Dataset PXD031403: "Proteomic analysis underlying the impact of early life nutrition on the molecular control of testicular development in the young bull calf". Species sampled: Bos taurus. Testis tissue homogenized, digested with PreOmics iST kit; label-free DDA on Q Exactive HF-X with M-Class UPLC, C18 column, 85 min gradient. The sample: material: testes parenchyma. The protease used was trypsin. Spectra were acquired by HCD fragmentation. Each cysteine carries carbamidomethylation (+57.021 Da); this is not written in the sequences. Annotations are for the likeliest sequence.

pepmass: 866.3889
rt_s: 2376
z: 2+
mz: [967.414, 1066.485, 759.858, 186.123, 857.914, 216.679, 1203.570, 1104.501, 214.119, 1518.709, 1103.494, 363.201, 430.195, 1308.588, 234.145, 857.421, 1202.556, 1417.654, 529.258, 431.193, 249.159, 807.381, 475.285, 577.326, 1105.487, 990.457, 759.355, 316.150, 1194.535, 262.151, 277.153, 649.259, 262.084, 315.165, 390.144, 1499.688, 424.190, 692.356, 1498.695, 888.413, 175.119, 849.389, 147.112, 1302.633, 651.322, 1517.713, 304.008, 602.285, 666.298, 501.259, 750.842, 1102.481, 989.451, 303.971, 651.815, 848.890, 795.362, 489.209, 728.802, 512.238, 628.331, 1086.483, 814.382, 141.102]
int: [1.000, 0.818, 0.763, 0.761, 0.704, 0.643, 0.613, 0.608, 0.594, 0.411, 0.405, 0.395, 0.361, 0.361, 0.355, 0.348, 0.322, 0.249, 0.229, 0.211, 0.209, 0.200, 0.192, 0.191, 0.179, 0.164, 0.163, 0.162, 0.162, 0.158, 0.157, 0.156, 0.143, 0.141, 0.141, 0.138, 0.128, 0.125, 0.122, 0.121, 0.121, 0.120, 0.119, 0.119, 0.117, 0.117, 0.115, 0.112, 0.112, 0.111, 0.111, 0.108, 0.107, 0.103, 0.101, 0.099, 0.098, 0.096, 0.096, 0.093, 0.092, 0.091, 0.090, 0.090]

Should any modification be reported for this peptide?
Yes - oxidation on M3.

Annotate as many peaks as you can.
175.119: y1 +R | 262.151: y2 +S | 363.201: y3 +T | 577.326: y5 +TI | 692.356: y6 +D | 807.381: y7 +D | 967.414: y8 +C | 1066.485: y9 +V | 1194.535: y10 +Q | 1308.588: y11 +N | 277.153: b2 +IY | 424.190: b3 +M[+15.9949] | 666.298: b5 +NQ | 649.259: b5-NH3 | 249.159: a2 | 390.144: internal-M[+15.9949]NQ | 489.209: internal-M[+15.9949]NQV

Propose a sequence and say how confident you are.
IYM[+15.9949]NQVCDDTITSR
Posterior probability: 99%
Other contenders: none in contention
Probably mixed in: NVTDVVNTCHDAGISK, charge 2, m/z 865.41; its peaks: 147.112: y1 | 214.119: b2 | 234.145: y2 | 315.165: b3 | 430.195: b4 | 475.285: y5 | 529.258: b5 | 628.331: b6